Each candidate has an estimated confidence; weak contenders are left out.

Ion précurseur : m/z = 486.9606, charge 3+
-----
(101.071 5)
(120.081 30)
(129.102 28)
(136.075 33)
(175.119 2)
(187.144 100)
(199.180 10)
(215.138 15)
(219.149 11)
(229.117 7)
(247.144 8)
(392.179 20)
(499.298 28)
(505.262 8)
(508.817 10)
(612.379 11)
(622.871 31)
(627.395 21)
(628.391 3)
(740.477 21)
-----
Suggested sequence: TILDYLIKPLNR
Estimated probability: 99%
Other candidates: nothing close
PTMs: none
Chemical formula: C68H115N17O18
Theoretical neutral mass: 1457.8606 Da
Mass error: -0.4 ppm
Backbone bonds with an ion: 6 of 11
Protein match: Membrane fusion protein (MFP) family protein (PP_0803, Q88PP5)
Position in protein: 375-386
Measured neutral mass: 1457.860 Da
Residues whose order the peaks leave open: T1-I2, L3-D4, Y5-L6, P9-N11
Ion assignments: {"136.075": "imm. Y", "175.119": "y1", "187.144": "a2", "215.138": "b2", "229.117": "int LD", "392.179": "int LDY", "499.298": "y4", "505.262": "int ILDY", "508.817": "y8++", "622.871": "y10++", "627.395": "y5", "740.477": "y6"}

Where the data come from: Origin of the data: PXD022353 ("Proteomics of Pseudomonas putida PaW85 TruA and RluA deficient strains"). The sample was sourced from Pseudomonas putida KT2440. Sample conditions: strain: PaW85 (KT2440 isogenic); material: whole cells; genotype: wild type; medium: M9 glucose + casamino acids; time: mid-log phase. Digestion was done with trypsin. What were the spectra measured on? LTQ Orbitrap XL.